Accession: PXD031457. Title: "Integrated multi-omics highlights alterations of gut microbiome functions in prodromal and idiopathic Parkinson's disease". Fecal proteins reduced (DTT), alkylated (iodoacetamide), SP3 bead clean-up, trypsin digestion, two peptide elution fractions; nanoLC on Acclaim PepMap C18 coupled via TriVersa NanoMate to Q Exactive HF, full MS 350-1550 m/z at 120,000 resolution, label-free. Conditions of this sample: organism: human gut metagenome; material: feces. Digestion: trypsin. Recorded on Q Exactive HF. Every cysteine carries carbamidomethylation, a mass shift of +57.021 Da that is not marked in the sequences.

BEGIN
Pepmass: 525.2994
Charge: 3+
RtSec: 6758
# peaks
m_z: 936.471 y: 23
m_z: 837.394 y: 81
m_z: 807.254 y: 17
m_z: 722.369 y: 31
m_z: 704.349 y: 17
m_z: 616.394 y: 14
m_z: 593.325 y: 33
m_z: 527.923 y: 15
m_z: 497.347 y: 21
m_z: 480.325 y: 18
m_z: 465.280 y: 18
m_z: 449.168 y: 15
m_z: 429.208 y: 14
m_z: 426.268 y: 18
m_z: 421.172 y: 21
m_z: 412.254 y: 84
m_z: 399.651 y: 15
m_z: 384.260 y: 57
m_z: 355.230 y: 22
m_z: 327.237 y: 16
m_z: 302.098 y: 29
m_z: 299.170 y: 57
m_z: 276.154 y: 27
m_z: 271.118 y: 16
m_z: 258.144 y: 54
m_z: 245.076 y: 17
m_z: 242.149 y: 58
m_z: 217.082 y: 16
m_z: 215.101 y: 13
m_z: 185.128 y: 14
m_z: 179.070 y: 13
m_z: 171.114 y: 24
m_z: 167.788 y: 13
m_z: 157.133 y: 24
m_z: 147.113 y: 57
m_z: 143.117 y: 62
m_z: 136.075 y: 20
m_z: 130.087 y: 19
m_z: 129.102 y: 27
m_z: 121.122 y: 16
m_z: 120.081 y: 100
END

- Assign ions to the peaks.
  147.113,y1
276.154,y2
593.325,y5
722.369,y6
837.394,y7
936.471,y8
171.114,b2
355.230,b4
412.254,b5
129.102,y1-H2O
130.087,y1-NH3
258.144,y2-H2O
704.349,y6-H2O
143.117,a2
327.237,a4
384.260,a5
157.133,internal-AI-CO
185.128,internal-AI
215.101,internal-VD
217.082,internal-DE-CO
242.149,internal-IAG
245.076,internal-DE
302.098,internal-DEG
449.168,internal-DEGF
120.081,imm(F)

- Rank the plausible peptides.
  * VAIAGILVDEGFIEK (firm)

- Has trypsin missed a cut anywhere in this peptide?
  No site was missed.

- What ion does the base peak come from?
  The peak at m/z 120.081 is imm(F): the immonium ion of phenylalanine.

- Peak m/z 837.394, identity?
  You are looking at y7 at m/z 837.394, which corresponds to the last 7 residues (DEGFIEK), charge 1+.

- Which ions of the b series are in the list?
  b2, b4 and b5.